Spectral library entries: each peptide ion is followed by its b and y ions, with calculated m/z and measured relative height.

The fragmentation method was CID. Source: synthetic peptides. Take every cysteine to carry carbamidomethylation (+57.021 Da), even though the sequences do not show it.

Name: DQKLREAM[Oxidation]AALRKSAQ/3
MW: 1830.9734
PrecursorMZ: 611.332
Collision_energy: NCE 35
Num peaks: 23
244.093 158 b2
387.235 53 y7++
422.754 53 y8++
433.241 53 y4
485.272 105 b4
496.271 105 y9++
530.266 263 b9++
531.790 105 y10++
565.785 105 b10++
589.342 263 y5
596.311 210 y11++
674.362 158 y12++
700.377 105 b12++
702.426 210 y6
730.904 315 y13++
764.425 158 b13++
770.416 158 b6
773.463 158 y7
794.951 789 y14++
807.941 105 b14++
841.453 105 b7
843.459 999 b15++
844.500 368 y8

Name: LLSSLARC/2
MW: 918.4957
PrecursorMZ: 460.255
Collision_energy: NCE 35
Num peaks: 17
179.048 80 y1
227.175 250 b2
260.139 20 y4++
314.207 70 b3
335.150 60 y2
347.171 130 y6++
371.235 30 b7++
401.239 90 b4
403.713 130 y7++
406.187 579 y3
514.324 170 b5
519.271 20 y4
585.361 10 b6
606.303 120 y5
693.335 999 y6
741.462 90 b7
806.419 40 y7

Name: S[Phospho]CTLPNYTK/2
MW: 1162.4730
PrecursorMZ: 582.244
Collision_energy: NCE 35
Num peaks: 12
248.160 50 y2
328.036 70 b2
411.224 100 y3
429.084 110 b3
498.745 60 y8++
525.267 420 y4
542.168 330 b4
622.320 999 y5
735.404 120 y6
836.451 80 y7
916.327 50 b7
1017.375 20 b8

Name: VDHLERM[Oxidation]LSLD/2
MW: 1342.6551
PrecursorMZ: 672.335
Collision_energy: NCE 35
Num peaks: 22
247.129 49 y2
297.648 16 b5++
334.161 82 y3
352.162 115 b3
440.216 65 y7++
447.245 82 y4
449.216 98 b7++
465.246 82 b4
496.758 82 y8++
505.758 328 b8++
549.274 802 b9++
565.287 737 y9++
594.288 180 b5
605.816 999 b10++
622.801 279 y10++
750.381 180 y6
879.424 246 y7
897.425 98 b7
992.508 197 y8
1010.509 295 b8
1097.541 147 b9
1129.567 33 y9